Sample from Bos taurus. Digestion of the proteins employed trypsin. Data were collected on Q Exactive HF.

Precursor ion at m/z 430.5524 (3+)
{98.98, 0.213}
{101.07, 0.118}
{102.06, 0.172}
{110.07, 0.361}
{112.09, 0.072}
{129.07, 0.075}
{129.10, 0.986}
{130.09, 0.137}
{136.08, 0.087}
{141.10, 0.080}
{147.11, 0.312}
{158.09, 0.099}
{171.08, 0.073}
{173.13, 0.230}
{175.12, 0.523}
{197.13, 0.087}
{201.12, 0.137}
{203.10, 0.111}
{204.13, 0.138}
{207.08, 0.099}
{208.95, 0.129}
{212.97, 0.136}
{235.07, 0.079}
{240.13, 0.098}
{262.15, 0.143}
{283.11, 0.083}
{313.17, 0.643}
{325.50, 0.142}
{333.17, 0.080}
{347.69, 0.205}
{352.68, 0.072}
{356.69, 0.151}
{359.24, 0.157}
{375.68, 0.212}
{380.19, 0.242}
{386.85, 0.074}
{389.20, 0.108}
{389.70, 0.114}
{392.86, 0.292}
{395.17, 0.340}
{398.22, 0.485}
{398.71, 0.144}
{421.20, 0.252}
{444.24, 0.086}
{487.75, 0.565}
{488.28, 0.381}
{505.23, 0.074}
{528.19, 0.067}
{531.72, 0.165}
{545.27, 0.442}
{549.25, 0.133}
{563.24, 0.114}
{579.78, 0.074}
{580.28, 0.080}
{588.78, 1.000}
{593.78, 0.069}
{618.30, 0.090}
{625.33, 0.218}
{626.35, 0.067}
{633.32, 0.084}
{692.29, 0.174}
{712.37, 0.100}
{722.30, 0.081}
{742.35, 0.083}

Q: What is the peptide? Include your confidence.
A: LSDSKPSDRER [secure, 99%]

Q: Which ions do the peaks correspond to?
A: 102.06 -> immonium E, 112.09 -> immonium R-17, 158.09 -> y1-17, 173.13 -> a2, 175.12 -> y1, 201.12 -> b2, 325.50 -> y8^3, 380.19 -> y6^2, 392.86 -> y10^3, 444.24 -> y7^2, 487.75 -> y8^2, 545.27 -> y9^2, 579.78 -> y10-18^2, 580.28 -> y10-17^2, 588.78 -> y10^2, 742.35 -> y6-17